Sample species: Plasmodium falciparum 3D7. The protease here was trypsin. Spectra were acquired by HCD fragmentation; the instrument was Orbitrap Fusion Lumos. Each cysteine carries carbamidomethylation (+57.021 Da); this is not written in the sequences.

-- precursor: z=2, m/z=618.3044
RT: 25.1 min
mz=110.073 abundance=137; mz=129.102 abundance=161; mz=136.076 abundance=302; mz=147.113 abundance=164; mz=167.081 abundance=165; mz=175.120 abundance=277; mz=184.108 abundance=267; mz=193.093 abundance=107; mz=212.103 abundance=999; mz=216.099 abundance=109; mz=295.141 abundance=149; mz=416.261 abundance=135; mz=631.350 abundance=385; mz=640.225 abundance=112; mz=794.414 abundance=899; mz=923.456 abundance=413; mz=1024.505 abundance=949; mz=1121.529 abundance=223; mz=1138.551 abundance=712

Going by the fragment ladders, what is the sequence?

At charge 2+, a precursor m/z of 618.3044 gives a neutral mass of 1234.594 Da.

y ions in order from the C-terminus, measured from water plus a proton (19.018):
y1 175.120: +156.102 = R
y3 416.261: +241.141 = maybe L/I + Q; order not shown
y5 631.350: +215.089 = maybe N + T, or Q + S; order not shown
y6 794.414: +163.064 = Y
y7 923.456: +129.042 = E
y8 1024.505: +101.049 = T
y9 1138.551: +114.046 = N
Intact peptide (MH+) less the final y ion: 97.05 = P

These steps get as far as PNTEY<gap 215.089><gap 241.141>R, leaving the gaps open.

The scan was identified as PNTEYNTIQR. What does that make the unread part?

Gap 215.089 -> NT (215.091)
Gap 241.141 -> IQ (241.143)
Its calculated mass is 1234.594 Da, and the precursor gives 1234.594.

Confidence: 0.99
What each peak is:
175.12 y1
416.26 y3
631.35 y5
794.41 y6
923.46 y7
1024.51 y8
1138.55 y9
212.10 b2
1121.53 y9-17
295.14 b3-18
184.11 a2
216.10 internal-NT
136.08 imm Y